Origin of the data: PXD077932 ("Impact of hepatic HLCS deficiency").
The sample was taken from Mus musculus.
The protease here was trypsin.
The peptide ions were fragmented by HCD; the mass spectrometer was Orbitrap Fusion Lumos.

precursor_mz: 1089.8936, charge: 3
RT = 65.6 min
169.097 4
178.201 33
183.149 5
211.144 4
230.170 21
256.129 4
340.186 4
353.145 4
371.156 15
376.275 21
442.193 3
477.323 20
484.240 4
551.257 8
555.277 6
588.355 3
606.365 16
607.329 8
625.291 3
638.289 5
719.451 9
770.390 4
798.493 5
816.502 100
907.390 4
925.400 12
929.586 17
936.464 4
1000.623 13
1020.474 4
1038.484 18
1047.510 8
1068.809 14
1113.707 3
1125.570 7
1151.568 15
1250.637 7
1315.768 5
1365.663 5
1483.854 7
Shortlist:
#1 NADLHSGTELIVDNSM(ox)APASDLALPLETK(tmt), very strong
PTMs: oxidation on M16 and a TMT 6/10/11-plex tag on K29 | Theoretical neutral mass: 3266.6543 Da | Precursor error: +1.4 ppm | Explained intensity: 80% | Organism: Mus musculus | Neutral mass: 3266.659 Da | Residues the ladder does not order: N1-H5, G7-E9, N14-A17, P18-A19
Fragment matches:
169.097 4 "int. AP"
178.201 33 "unknown"
183.149 5 "int. LP-28"
211.144 4 "int. LP"
230.170 21 "whole tag"
256.129 4 "int. PAS"
340.186 4 "int. PLE"
353.145 4 "unknown"
371.156 15 "int. PASD"
376.275 21 "y1"
442.193 3 "unknown"
477.323 20 "y2"
484.240 4 "int. PASDL"
551.257 8 "b5"
555.277 6 "int. PASDLA"
588.355 3 "y3-18"
606.365 16 "y3"
607.329 8 "unknown"
625.291 3 "unknown"
638.289 5 "b6"
719.451 9 "y4"
770.390 4 "unknown"
798.493 5 "y5-18"
816.502 100 "y5"
907.390 4 "b9-18"
925.400 12 "b9"
929.586 17 "y6"
936.464 4 "unknown"
1000.623 13 "y7"
1020.474 4 "b20(2+)"
1038.484 18 "b10"
1047.510 8 "unknown"
1068.809 14 "unknown"
1113.707 3 "y8"
1125.570 7 "unknown"
1151.568 15 "b11"
1250.637 7 "b12"
1315.768 5 "y10"
1365.663 5 "b13"
1483.854 7 "y12"